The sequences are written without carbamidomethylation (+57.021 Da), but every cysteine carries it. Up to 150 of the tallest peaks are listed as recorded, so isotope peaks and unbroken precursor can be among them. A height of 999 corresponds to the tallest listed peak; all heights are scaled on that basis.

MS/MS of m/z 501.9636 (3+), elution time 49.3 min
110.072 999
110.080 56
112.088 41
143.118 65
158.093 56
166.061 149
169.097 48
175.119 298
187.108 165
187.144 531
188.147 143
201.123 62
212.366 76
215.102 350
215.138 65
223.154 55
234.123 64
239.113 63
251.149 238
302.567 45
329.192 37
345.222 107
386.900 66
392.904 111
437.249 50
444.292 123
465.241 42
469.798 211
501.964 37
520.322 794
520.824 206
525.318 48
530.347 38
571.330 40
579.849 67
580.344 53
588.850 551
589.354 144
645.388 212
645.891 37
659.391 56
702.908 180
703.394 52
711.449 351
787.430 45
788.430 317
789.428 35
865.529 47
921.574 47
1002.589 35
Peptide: VDIHTARPGIVIGR
How sure: 0.99
Modifications: none; Elemental formula: C66H114N22O18; Mass error: +0.5 ppm; Cleavages seen: 9 of 13; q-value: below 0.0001; Observed mass: 1502.869 Da; Order taken from the database: A6-R7, P8-I10, I12-G13
Peak annotations:
110.072 immonium H
520.322 y10^2
588.850 y11^2
711.449 y7
215.102 b2
175.119 y1
251.149 int. IH
645.388 y12^2
469.798 y9^2
520.824 y10^2+i
702.908 y13^2
187.108 a2
589.354 y11^2+i
444.292 y4
392.904 y11^3
345.222 y3
579.849 y11-H2O^2
239.113 int. HT
158.093 y1-NH3
223.154 int. IH-CO
437.249 a4
465.241 b4
112.088 immonium R-NH3
571.330 b11-H2O^2
501.964 prec^3
329.192 int. TAR
645.891 y12^2+i

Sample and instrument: The origin of the sample is Microbacterium sp. Sample conditions: strain: Viu2A. Proteolytic enzyme: trypsin. Acquisition instrument: Q Exactive HF.